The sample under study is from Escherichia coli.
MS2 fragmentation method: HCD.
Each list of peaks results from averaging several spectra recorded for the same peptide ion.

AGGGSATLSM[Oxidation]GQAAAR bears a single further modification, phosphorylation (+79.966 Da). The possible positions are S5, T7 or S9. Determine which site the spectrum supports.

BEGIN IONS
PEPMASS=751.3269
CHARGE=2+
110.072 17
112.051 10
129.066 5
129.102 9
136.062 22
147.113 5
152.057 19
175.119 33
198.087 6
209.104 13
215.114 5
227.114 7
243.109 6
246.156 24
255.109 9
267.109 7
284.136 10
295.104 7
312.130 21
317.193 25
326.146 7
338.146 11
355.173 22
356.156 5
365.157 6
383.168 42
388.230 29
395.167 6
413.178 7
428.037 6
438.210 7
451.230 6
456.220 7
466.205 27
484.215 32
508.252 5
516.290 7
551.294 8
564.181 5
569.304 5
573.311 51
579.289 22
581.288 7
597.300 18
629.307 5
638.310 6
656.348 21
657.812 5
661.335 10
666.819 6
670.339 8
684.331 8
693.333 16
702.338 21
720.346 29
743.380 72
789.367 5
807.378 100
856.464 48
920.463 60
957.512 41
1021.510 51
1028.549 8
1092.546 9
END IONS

The site is S5, that is, AGGGS[Phospho]ATLSM[Oxidation]GQAAAR. When tested against y10 at 1021.510 and y11 at 1092.546, the placement at S5 holds and the placement at T7 does not. y8 at 807.378, y9 at 920.463 and y10 at 1021.510 can be matched with the modification on S5, but not with it on S9.

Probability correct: 0.99
Marked peaks:
129.066  b2
175.119  y1
215.114  a4
243.109  b4
246.156  y2
312.130  b5-H3PO4
317.193  y3
383.168  b6-H3PO4
388.230  y4
484.215  b7-H3PO4
516.290  y5
564.181  b7-H2O
573.311  y6
581.288  y12-H3PO4²⁺
597.300  b8-H3PO4
638.310  y14-H3PO4²⁺
656.348  y7-CH4SO
666.819  y15-H3PO4²⁺
684.331  b9-H3PO4
702.338  p-H3PO4²⁺
720.346  y7
743.380  y8-CH4SO
789.367  y8-H2O
807.378  y8
856.464  y9-CH4SO
920.463  y9
957.512  y10-CH4SO
1021.510  y10
1028.549  y11-CH4SO
1092.546  y11